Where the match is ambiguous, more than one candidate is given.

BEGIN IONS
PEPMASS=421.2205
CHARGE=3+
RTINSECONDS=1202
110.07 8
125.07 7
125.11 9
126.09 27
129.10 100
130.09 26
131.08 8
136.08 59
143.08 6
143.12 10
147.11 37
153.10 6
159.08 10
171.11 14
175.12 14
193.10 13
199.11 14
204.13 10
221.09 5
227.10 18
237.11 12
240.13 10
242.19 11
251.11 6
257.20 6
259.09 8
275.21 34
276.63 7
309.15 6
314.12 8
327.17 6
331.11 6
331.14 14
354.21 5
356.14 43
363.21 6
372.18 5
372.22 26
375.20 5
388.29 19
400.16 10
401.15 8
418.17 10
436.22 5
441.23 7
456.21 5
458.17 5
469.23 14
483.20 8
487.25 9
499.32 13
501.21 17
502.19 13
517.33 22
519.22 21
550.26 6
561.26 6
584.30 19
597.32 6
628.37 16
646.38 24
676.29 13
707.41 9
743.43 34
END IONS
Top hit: (ac)-KC(cam)STPEEIKK
Match confidence: 99%
Lower-ranked matches: none
Modified residues: acetylation on the N-terminus and carbamidomethylation on C2 | Elemental formula: C53H92N14O19S | Calculated mass: 1260.6384 Da | Organism: Homo sapiens | Measured neutral mass: 1260.640 Da | Order not fixed by the main ion series: none
Assigned peaks:
147.11,y1
275.21,y2
388.29,y3
517.33,y4
646.38,y5
743.43,y6
372.22,y6++
171.11,b1
331.14,b2
418.17,b3
519.22,b4
129.10,y1-H2O
130.09,y1-NH3
257.20,y2-H2O
499.32,y4-H2O
628.37,y5-H2O
363.21,y6-H2O++
314.12,b2-NH3
400.16,b3-H2O
401.15,b3-NH3
501.21,b4-H2O
502.19,b4-NH3
251.11,b4-H2O++
143.12,a1
199.11,internal TP
227.10,internal PE
242.19,internal IK
259.09,internal EE
356.14,internal PEE
372.18,internal EEI
469.23,internal PEEI
597.32,internal PEEIK

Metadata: Origin (species): Homo sapiens. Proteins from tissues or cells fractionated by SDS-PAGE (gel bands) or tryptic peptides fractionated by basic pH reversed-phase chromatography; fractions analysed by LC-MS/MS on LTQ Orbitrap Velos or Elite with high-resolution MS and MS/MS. The sample: clinical group: histologically normal; time: adult; material: urinary bladder; extract: SDS-PAGE gel protein fractionation; method: gel fractionation, LTQ Orbitrap Elite; fraction: 21. Digestion protease: trypsin. The experiment used HCD for fragmentation.